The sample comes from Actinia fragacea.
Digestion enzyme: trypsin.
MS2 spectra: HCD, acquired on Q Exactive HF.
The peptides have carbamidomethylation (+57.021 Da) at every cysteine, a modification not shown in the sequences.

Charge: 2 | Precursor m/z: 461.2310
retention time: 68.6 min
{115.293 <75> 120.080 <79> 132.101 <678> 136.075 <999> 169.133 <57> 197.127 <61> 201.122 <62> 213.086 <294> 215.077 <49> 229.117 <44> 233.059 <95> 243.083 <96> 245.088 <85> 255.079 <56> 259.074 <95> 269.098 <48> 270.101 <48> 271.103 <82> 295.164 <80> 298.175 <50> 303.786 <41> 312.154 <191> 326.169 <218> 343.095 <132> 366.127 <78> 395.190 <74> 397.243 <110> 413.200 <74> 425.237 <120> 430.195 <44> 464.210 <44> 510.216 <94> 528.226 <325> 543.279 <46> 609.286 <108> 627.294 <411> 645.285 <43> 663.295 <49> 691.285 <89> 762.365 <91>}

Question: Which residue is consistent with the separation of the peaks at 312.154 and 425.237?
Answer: Here the gap is 113.083, a match for leucine or isoleucine (L/I) with its residue mass of 113.084.

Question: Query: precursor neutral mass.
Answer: Take the m/z, subtract 1.00728, multiply what remains by 2, and you get 920.447 Da.

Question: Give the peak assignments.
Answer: y1 (132.101), y2 (295.164), b2 (197.127), b3 (312.154), b4 (425.237), b6 (627.294), b6-18 (609.286), a2 (169.133), a4 (397.243), internal IS (201.122), internal PD (213.086), internal DI (229.117), internal PDI (326.169), internal SDY (366.127), internal PDIS (413.200), internal PDISD (528.226), internal PDISDY (691.285), Y immonium (136.075)

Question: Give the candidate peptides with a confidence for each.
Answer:
1. VPDISDYI	confident, 98%

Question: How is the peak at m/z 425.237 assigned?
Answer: The signal at m/z 425.237 is annotated b4: the first 4 residues (VPDI), charge 1+.